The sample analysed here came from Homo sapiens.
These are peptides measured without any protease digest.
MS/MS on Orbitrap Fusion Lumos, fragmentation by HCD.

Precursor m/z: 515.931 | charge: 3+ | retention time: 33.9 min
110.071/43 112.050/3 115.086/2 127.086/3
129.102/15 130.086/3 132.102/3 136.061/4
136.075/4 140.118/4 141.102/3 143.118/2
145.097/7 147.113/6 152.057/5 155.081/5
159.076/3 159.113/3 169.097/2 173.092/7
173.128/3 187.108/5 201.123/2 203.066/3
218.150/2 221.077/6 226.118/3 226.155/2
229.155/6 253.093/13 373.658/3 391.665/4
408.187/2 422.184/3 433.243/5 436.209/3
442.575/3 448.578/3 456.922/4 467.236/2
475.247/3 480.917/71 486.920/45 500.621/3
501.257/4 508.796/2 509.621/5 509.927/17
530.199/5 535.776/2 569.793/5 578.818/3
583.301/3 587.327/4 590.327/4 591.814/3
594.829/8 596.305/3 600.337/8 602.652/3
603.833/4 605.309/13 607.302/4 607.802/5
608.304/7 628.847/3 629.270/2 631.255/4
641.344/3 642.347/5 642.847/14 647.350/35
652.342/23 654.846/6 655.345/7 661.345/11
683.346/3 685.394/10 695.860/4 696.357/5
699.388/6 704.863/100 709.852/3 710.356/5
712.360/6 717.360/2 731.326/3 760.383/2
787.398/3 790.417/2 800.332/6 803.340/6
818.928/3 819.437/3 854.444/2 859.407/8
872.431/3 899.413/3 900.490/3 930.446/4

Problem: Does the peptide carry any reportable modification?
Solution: The answer is no.

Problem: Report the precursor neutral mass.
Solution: 1544.771 Da. Working: subtract the proton mass 1.00728 from the m/z, then multiply by 3.

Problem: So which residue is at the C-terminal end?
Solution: Serine, written S.

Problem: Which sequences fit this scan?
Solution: HDNYVIRRTAVDS (secure)

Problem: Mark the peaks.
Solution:
immonium H: 110.071
immonium Y: 136.075
y2-H2O: 203.066
y2: 221.077
b2: 253.093
y9^2: 508.796
prec-H2O^3: 509.927
b4: 530.199
b9-NH3^2: 569.793
y10^2: 590.327
b10-NH3^2: 605.309
b5: 629.270
y11^2: 647.350
b11-NH3^2: 654.846
b11-NH3^2 isotope: 655.345
y12-H2O^2: 695.860
y12-H2O^2 isotope: 696.357
y12^2: 704.863
b12-NH3^2: 712.360
y8-NH3: 900.490

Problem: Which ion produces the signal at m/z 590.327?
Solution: That's y10^2 at m/z 590.327, in other words the last 10 residues (YVIRRTAVDS), charge 2+.

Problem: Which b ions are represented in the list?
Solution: b2, b4 and b5.